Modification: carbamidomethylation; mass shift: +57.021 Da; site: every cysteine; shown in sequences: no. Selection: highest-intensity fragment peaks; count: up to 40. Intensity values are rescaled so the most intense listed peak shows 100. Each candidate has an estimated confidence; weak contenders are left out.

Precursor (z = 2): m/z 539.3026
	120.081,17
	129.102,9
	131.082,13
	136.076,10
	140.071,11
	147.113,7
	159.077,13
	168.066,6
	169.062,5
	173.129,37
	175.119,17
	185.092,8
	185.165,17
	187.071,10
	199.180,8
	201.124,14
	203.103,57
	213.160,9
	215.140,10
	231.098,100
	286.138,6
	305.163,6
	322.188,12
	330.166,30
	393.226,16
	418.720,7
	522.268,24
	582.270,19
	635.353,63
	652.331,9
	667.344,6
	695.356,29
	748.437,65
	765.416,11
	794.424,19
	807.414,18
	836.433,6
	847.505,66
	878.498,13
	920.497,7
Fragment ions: 175.119 -> y1, 322.188 -> y2, 393.226 -> y3, 522.268 -> y4, 635.353 -> y5, 748.437 -> y6, 847.505 -> y7, 231.098 -> b2, 330.166 -> b3, 305.163 -> y2-17, 203.103 -> a2, 185.165 -> int(VI-28), 213.160 -> int(VI), 120.081 -> F immonium
Best hit: TEVILEAFR (firm, 99%)
Modifications: none
Elemental formula: C49H80N12O15
Calculated mass: 1076.5866 Da
Error: +3.7 ppm
Share of listed intensity explained: 62%
Backbone bonds with an ion: 7 of 8
Measured neutral mass: 1076.591 Da
Residues whose order the peaks leave open: T1-E2

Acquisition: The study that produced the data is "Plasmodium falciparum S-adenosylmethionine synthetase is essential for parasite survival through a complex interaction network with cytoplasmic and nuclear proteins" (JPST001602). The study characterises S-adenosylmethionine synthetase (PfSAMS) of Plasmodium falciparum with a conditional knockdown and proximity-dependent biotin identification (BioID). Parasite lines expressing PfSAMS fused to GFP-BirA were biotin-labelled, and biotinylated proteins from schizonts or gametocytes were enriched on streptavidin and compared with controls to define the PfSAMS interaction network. Sample details: organism: Plasmodium falciparum; strain: NF54; extract: streptavidin pull-down of biotinylated proteins; method: nanoLC-MS/MS Orbitrap Exploris 480 DDA positive mode. Peptides were produced with trypsin as the protease. The peptide ions were fragmented by HCD.